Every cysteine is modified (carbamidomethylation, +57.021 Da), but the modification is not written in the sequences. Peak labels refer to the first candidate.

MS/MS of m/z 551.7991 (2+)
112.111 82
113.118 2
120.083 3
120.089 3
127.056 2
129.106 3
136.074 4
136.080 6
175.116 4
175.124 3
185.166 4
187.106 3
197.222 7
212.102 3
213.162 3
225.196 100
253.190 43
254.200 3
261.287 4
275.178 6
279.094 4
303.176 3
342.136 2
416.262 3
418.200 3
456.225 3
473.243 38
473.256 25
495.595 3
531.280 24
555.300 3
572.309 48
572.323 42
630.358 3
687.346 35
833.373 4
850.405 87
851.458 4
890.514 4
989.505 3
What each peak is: a1 112.111, Y immonium 136.074, y1 175.116, internal-PN 212.102, a2 225.196, b2 253.190, internal-YD 279.094, b3 416.262, y4-17 456.225, y4 473.243, b4 531.280, y5-17 555.300, y5 572.309, b5 630.358, y6 687.346, y7-17 833.373, y7 850.405
Call: [Delta:H(2)C(2)]-LLYDVPNSR
How sure: 0.70
Also possible: none close

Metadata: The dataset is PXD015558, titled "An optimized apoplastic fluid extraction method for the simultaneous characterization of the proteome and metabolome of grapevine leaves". organism=Vitis vinifera. The study optimises a vacuum-infiltration-centrifugation method to extract apoplastic fluid from grapevine leaves for simultaneous proteome and metabolome profiling. Two cultivars, Trincadeira and Regent, were sampled from clonal plants. Proteins were fractionated by 1D gel and digested in-gel. Sample conditions: material: leaf apoplastic fluid; extract: apoplastic proteins, methanol/ammonium acetate precipitated, in-gel trypsin digest. The sample was digested using trypsin. Data were collected on TripleTOF 6600.